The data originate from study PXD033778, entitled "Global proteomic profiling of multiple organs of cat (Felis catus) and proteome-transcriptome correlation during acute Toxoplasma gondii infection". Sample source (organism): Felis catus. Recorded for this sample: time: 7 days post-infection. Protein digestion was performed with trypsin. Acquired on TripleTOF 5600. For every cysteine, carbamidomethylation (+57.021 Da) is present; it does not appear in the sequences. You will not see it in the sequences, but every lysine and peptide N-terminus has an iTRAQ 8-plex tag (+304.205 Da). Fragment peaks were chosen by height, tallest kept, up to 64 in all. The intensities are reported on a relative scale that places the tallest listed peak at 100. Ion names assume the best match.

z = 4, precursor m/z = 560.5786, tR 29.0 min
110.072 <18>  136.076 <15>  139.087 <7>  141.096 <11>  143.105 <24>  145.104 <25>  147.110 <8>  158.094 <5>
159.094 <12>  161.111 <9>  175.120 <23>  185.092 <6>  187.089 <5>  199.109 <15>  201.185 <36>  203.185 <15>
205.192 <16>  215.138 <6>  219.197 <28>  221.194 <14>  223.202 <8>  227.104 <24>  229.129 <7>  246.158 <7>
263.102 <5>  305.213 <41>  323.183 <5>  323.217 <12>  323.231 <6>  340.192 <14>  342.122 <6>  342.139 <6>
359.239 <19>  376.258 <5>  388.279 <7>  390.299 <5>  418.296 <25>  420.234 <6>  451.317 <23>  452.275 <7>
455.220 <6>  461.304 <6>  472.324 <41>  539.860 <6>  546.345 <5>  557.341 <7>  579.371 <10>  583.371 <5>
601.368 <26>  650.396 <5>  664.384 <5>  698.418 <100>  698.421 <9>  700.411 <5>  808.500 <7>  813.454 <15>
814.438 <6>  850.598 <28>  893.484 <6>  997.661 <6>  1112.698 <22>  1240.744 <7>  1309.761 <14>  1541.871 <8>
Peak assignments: 158.094 y1-NH3; 175.120 y1; 229.129 y2-NH3; 246.158 y2; 305.213 whole tag; 359.239 y3; 390.299 a1; 418.296 b1; 472.324 y4; 601.368 y5; 664.384 b6(2+); 698.421 y6; 813.454 y7; 850.598 b2; 997.661 b3; 1112.698 b4; 1240.744 b5; 1309.761 b6-H2O; 1541.871 b8
Matches:
1) IKFDQSVDPEIIAR (0.99)
Theoretical neutral mass: 2238.2833 Da
Matched intensity: 35%
Cleavages seen: 13 of 13
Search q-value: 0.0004
From protein: AAA+ ATPase domain-containing protein (YME1L1, A0ABI7YY45)
Residues: 465-478
Taxon: Felis catus
Precursor neutral mass: 2238.285 Da
Order taken from the database: none